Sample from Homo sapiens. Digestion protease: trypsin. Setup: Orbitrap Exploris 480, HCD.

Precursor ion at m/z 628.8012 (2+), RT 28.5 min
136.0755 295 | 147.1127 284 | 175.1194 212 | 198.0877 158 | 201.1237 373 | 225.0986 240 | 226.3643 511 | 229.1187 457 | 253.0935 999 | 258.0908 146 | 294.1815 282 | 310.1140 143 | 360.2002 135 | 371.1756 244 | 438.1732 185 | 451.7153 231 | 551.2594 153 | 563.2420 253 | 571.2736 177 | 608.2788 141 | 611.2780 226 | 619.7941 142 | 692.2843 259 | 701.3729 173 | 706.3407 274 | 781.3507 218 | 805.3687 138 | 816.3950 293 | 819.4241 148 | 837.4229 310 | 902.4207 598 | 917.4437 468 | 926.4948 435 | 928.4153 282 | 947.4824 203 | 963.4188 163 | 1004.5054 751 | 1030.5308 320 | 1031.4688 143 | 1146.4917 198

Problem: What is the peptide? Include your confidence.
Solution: DHGGALGPEEFK
Assignment confidence: 99%

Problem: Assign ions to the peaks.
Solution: 253.0935: b2; 1004.5054: y10; 147.1127: y1; 294.1815: y2; 706.3407: y6; 225.0986: a2; 947.4824: y9; 438.1732: b5; 963.4188: b10; 551.2594: b6; 819.4241: y7; 310.1140: b3; 619.7941: p-H2O++; 608.2788: b7

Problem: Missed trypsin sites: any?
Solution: No missed sites.